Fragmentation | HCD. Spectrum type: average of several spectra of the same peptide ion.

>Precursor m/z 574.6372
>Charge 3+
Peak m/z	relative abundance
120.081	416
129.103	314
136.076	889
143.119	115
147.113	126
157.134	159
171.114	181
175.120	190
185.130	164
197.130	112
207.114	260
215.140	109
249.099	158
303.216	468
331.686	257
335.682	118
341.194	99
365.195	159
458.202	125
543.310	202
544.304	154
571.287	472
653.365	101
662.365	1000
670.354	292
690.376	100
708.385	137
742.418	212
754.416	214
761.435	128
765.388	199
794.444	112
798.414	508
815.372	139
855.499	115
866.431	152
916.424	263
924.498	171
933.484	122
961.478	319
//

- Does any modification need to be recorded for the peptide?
  No, nothing to report.

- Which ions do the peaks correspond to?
  120.081 -> F immonium; 136.076 -> Y immonium; 175.120 -> y1; 197.130 -> internal-VP; 303.216 -> y2; 331.686 -> y5²⁺; 335.682 -> b6²⁺; 458.202 -> b4; 571.287 -> b5; 662.365 -> y5; 670.354 -> b6; 761.435 -> y6; 765.388 -> b13-H2O²⁺; 798.414 -> b7; 924.498 -> y7; 933.484 -> a8; 961.478 -> b8

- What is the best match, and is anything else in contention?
  #1 RDGEIVQYVPFDKR (prob. 99%)

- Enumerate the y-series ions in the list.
  y1, y2, y5, y6 and y7.

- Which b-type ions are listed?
  b4, b5, b6, b7 and b8.